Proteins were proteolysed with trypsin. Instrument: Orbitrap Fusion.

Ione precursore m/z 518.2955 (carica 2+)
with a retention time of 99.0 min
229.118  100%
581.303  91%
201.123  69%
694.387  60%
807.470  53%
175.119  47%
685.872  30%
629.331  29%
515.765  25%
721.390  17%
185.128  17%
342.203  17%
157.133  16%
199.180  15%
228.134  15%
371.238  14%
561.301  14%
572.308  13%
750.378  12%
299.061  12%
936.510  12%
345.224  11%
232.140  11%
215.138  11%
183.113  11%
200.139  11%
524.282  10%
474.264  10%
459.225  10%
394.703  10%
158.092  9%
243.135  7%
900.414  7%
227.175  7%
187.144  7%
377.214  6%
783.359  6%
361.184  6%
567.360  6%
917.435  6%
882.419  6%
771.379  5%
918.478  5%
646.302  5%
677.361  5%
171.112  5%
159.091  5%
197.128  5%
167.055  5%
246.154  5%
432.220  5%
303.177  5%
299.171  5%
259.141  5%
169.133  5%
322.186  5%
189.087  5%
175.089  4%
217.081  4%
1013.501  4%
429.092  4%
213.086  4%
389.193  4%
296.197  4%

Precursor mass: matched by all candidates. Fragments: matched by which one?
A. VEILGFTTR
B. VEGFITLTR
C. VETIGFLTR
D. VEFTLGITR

It's A: VEILGFTTR.

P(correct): 0.99
Peak annotations: [(158.09, "y1-NH3"), (171.11, "internal LG"), (175.12, "y1"), (199.18, "internal IL-CO"), (201.12, "a2"), (215.14, "internal EI-CO"), (227.18, "internal IL"), (229.12, "b2"), (243.14, "internal EI"), (259.14, "y2-NH3"), (342.20, "b3"), (377.21, "y3"), (524.28, "y4"), (581.30, "y5"), (677.36, "y6-NH3"), (694.39, "y6"), (807.47, "y7"), (936.51, "y8")]